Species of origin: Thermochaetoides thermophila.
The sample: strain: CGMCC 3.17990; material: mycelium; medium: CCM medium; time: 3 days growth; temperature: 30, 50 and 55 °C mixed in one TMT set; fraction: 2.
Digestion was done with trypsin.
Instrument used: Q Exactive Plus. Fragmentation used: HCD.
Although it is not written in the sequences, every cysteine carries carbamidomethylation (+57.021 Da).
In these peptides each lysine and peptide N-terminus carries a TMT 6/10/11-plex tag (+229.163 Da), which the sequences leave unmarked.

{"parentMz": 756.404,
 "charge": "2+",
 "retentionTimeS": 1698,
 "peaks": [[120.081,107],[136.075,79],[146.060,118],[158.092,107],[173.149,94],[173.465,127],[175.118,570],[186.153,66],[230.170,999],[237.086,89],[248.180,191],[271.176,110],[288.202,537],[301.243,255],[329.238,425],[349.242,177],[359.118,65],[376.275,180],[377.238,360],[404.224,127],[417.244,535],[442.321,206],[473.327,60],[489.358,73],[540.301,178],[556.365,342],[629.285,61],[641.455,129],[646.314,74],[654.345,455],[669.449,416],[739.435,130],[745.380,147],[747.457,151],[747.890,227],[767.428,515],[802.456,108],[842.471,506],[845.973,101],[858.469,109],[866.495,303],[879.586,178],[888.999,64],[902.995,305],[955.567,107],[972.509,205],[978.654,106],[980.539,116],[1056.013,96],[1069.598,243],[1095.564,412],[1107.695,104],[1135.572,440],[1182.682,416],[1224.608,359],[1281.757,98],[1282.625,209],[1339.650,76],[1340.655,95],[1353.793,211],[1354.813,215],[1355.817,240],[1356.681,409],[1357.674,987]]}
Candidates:
  FYNIVNDELR	very strong, 99%
Modifications: only the fixed ones
Formula: C66[13C]4H107N16[15N]O20
Explained intensity: 48%
Protein's organism: Chaetomium thermophilum
Measured neutral mass: 1510.793 Da
Peak annotations:
ion	m/z
intact tag	230.170
y1	175.118
y2	288.202
y3	417.244
b4	767.428
b3	654.345
y9	1135.572
b7	1095.564
b1	377.238
b8	1224.608
b5	866.495
precursor-NH3^2	747.890
y8	972.509
b2	540.301
a1	349.242
y6	745.380
a4	739.435
b6	980.539
y2-NH3	271.176
y7	858.469
immonium F	120.081
y1-NH3	158.092
immonium Y	136.075
y5	646.314
internal NDE	359.118
y5-NH3	629.285